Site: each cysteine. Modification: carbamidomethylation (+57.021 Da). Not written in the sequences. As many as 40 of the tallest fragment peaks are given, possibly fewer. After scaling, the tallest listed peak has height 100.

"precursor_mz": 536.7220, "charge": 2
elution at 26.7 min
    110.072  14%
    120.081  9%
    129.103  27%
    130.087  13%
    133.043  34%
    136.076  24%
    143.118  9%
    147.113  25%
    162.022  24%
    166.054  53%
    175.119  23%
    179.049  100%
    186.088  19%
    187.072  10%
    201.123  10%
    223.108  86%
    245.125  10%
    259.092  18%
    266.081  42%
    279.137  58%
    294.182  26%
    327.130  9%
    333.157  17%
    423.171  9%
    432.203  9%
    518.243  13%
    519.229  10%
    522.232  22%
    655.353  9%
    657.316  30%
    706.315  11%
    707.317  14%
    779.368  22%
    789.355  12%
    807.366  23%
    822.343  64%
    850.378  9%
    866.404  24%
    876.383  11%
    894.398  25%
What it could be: {"SYDRPSTSC": "secure, 99%"}
PTMs: only the fixed ones
Calculated mass: 1071.4291 Da
Mass error: +0.3 ppm
Cleavages seen: 6 of 8
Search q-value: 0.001
Protein: Katanin p80 WD40 repeat-containing subunit B1 (KATNB1, Q5ZIU8)
Precursor neutral mass: 1071.429 Da
Stretches of unproven order: S1-Y2, P5-S6
Labelled peaks:
179.049,y1
223.108,a2
822.343,y7
266.081,y2
133.043,imm. C(cam)
894.398,b8
136.076,imm. Y
866.404,a8
807.366,b7
779.368,a7
522.232,b4
707.317,y6
789.355,b7-18
706.315,b6
876.383,b8-18

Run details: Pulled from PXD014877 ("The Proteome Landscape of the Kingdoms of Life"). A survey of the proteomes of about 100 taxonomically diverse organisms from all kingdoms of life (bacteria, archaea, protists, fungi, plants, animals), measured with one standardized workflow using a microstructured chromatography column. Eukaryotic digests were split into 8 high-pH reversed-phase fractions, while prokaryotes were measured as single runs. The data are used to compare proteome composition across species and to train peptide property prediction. Conditions of this sample: organism: Gallus gallus; fraction: high-pH fraction 7. Proteolysis: trypsin. Fragmentation by HCD; spectra measured on Q Exactive.